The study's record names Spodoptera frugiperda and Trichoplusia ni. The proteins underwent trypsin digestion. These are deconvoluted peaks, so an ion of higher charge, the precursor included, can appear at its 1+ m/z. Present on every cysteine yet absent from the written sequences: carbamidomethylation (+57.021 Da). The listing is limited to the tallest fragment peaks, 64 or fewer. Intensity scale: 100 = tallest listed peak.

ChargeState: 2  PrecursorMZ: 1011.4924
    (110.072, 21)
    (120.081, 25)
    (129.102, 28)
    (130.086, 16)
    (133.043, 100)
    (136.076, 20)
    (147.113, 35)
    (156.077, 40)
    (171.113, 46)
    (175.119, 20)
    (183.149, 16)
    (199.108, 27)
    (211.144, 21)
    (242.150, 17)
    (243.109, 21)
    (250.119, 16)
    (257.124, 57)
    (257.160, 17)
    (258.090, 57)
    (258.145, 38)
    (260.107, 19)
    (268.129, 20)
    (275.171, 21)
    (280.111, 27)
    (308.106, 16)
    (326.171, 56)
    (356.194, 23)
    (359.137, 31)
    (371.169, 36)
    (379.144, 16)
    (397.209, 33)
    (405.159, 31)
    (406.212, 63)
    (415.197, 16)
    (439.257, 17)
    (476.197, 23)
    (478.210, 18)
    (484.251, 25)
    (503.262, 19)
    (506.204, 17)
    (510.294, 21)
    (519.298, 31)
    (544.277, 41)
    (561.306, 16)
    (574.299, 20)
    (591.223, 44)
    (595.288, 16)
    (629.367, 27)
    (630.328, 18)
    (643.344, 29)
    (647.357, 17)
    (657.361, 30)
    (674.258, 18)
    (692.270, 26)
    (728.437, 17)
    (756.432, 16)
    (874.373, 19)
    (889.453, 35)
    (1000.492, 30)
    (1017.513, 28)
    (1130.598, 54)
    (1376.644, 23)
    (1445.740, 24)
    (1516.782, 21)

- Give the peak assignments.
  y1 +K (147.113), y2 +Q (275.171), y3 +M (406.212), y4 +I (519.298), y5 +Q (647.357), y7 +NQ (889.453), y8 +Q (1017.513), y9 +L (1130.598), y12 +DTV (1445.740), y13 +A (1516.782), b2 +TP (199.108), b3 +C (359.137), b4 +F (506.204), b6 +AD (692.270), y1-H2O (129.102), y1-NH3 (130.086), y2-H2O (257.160), y2-NH3 (258.145), y5-NH3 (630.328), y8-NH3 (1000.492), b6-H2O (674.258), b8-H2O (874.373), a2 (171.113), a4 (478.210), int. LQN (356.194), int. QNQ (371.169), int. CFA (379.144), int. PCF (405.159), int. PCFA (476.197), int. LQNQ (484.251), int. PCFAD (591.223), imm F (120.081), imm C(cam) (133.043)

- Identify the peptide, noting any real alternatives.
  TPCFADTVLQNQQIMQK, probability 99%